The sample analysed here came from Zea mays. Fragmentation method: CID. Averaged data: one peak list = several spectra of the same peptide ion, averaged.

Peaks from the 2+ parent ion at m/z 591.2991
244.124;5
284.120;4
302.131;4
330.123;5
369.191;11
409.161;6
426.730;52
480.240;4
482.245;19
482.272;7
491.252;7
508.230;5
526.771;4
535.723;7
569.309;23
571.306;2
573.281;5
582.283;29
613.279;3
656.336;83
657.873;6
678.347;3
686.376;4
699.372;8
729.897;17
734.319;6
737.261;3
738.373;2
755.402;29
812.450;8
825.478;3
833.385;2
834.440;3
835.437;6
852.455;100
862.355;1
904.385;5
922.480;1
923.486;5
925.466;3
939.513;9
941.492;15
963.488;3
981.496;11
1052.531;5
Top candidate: EAEPVSSLGHR
Reliability: 0.99
Modified residues: none; Elemental formula: C49H80N16O18; Monoisotopic mass: 1180.5836 Da; Matched intensity: 77%; Bond coverage: 8 of 10
Identified fragments: y3 +GHR 369.191, y4 +L 482.272, y5 +S 569.309, y6 +S 656.336, y7 +V 755.402, y8 +P 852.455, y8(2+) 426.730, y9 +E 981.496, y9(2+) 491.252, y10 +A 1052.531, y10(2+) 526.771, b3 +EAE 330.123, b6 +PVS 613.279, y7-17 738.373, y8-18 834.440, y8-17 835.437, y9-18 963.488, y9-18(2+) 482.245, b4-18 409.161, b5-18 508.230, a3 302.131, parent-18(2+) 582.283